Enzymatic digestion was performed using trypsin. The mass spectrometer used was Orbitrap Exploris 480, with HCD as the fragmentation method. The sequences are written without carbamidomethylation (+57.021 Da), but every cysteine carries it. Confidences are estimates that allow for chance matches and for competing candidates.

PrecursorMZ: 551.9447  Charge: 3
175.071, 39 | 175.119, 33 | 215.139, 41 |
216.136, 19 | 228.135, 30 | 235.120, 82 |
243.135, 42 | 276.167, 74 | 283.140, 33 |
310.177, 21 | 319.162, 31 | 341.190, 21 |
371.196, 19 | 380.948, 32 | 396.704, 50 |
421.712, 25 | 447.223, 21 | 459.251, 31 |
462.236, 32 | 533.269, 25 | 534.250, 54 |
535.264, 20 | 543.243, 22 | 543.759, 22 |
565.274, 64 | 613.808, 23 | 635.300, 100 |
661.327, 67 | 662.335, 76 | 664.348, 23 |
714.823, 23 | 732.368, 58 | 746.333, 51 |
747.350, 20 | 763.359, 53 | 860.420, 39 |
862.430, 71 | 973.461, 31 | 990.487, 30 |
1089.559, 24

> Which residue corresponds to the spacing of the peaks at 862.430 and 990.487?
The distance between the peaks is 128.057, which fits the residue mass of glutamine (Q), 128.059.

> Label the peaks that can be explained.
- y3, 319.162
- y4, 447.223
- y5, 534.250
- y6, 635.300
- y7, 763.359
- y8, 862.430
- y9, 990.487
- y10, 1089.559
- y11²⁺, 613.808
- y12²⁺, 662.335
- b5, 565.274
- b5²⁺, 283.140
- b6, 664.348
- b7²⁺, 396.704
- y7-NH3, 746.333
- y9-NH3, 973.461
- a2, 175.071
- SK internal, 216.136
- VQ internal, 228.135
- PH internal, 235.120

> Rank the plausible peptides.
{"N(+0.98)SKPHVQVQTSQGDK": "high, 95%"}

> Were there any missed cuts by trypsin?
None present.

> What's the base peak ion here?
m/z 635.300 is due to y6, that is, the last 6 residues (TSQGDK), charge 1+.

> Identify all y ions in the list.
y3, y4, y5, y6, y7, y8, y9, y10, y11 and y12.